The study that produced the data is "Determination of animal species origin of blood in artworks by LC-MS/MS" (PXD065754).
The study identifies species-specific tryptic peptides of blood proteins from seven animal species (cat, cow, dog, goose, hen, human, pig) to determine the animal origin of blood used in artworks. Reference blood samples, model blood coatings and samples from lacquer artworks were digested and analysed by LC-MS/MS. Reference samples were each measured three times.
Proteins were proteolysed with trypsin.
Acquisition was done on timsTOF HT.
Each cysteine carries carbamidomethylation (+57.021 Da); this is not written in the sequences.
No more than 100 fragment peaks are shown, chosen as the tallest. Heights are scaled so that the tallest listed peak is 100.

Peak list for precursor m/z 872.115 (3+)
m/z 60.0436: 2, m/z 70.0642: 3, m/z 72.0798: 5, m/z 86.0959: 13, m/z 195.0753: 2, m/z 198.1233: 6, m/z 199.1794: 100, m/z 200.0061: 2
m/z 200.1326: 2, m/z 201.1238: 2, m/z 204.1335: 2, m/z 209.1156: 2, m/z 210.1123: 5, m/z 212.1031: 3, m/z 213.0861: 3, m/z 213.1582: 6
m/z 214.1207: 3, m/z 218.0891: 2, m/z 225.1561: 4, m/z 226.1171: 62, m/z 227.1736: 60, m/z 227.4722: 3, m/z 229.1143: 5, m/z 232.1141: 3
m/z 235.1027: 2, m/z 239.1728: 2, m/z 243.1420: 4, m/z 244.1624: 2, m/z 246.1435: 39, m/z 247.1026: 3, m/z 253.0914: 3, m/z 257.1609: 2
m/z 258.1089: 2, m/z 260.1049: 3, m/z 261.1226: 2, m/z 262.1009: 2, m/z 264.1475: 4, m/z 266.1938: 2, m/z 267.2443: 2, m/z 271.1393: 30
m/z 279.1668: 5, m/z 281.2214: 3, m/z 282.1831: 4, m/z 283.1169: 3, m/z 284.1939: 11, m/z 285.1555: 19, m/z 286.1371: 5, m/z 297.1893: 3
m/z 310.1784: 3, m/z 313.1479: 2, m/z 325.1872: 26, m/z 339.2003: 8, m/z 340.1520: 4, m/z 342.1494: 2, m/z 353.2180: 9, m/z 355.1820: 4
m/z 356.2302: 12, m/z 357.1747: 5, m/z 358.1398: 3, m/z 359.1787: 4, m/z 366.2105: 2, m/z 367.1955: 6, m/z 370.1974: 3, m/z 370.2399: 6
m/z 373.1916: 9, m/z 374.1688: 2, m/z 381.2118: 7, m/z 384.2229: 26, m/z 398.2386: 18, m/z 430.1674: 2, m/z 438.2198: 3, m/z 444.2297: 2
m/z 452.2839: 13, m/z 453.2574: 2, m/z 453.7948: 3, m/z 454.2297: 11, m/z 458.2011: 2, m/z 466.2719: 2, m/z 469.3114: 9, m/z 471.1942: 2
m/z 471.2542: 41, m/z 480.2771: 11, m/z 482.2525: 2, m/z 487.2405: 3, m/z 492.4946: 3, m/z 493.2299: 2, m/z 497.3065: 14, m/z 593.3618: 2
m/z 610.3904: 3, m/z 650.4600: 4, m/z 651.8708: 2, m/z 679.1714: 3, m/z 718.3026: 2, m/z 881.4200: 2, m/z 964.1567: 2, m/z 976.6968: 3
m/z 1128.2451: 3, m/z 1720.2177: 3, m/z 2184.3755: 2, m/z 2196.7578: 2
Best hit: LLGNVLVCVLAHHFGHDFNPQVQ
Match confidence: 90%
Molecular formula: C119H180N34O31S
Theoretical neutral mass: 2613.3274 Da
Explained intensity: 71%
Backbone bonds with an ion: 7 of 22
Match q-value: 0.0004
Neutral mass: 2613.323 Da
Cleavage: one end was not made by the enzyme
Stretches of unproven order: V7-N19, P20-Q21, V22-Q23
Peak annotations:
- 70.0642: Imm-P
- 72.0798: Imm-V
- 86.0959: Imm-L/I
- 198.1233: internal PQ-CO
- 199.1794: a2
- 212.1031: internal NP
- 213.1582: internal VL
- 226.1171: internal PQ
- 227.1736: b2
- 229.1143: y2-NH3
- 246.1435: y2
- 253.0914: internal HD
- 260.1049: internal VC
- 271.1393: internal GNV
- 284.1939: b3
- 285.1555: internal LGN
- 325.1872: internal PQV
- 357.1747: y3-NH3
- 373.1916: internal LVC
- 381.2118: b4-NH3
- 384.2229: internal LGNV
- 398.2386: b4
- 454.2297: y4-NH3
- 469.3114: a5
- 471.2542: y4
- 480.2771: b5-NH3
- 493.2299: internal AHHF
- 497.3065: b5
- 593.3618: b6-NH3
- 610.3904: b6